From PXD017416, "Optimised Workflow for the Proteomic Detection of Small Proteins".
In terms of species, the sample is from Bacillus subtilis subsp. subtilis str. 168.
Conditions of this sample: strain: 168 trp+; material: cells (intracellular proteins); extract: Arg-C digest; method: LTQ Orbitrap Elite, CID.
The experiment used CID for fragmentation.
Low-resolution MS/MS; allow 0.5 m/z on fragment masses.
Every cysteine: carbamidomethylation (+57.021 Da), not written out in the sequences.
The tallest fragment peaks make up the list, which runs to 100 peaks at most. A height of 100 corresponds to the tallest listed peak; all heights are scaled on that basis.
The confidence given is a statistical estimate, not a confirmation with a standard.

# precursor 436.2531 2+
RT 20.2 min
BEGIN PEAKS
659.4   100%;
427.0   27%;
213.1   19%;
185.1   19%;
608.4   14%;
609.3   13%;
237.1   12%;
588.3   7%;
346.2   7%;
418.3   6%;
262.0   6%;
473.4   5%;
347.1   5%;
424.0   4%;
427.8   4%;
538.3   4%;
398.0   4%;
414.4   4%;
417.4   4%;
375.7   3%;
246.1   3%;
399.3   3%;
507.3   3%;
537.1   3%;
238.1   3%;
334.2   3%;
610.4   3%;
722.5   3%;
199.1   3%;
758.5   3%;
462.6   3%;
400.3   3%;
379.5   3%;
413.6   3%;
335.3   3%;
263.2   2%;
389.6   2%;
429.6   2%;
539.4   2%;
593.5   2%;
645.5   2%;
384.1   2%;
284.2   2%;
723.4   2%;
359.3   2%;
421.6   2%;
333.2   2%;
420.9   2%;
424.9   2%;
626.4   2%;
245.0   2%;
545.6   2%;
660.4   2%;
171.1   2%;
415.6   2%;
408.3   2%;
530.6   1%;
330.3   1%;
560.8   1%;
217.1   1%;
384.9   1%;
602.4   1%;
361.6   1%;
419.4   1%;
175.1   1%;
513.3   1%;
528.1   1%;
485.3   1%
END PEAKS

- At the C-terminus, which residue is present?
  Arginine, R.

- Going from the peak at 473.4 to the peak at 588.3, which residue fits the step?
  The spacing comes out at 114.9. That corresponds to aspartate (D), residue mass 115.0.

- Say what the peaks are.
  * 246.1 = y2 +AR
* 473.4 = y4 +NI
* 237.1 = y4++
* 588.3 = y5 +D
* 659.4 = y6 +A
* 758.5 = y7 +V
* 213.1 = b2 +LV
* 399.3 = b4 +AD
* 608.4 = b6-H2O
* 185.1 = a2
* 427.0 = prec-H2O++
* 660.4 = y6 M+1

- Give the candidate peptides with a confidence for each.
  LVADNIAR
Reliability: 0.99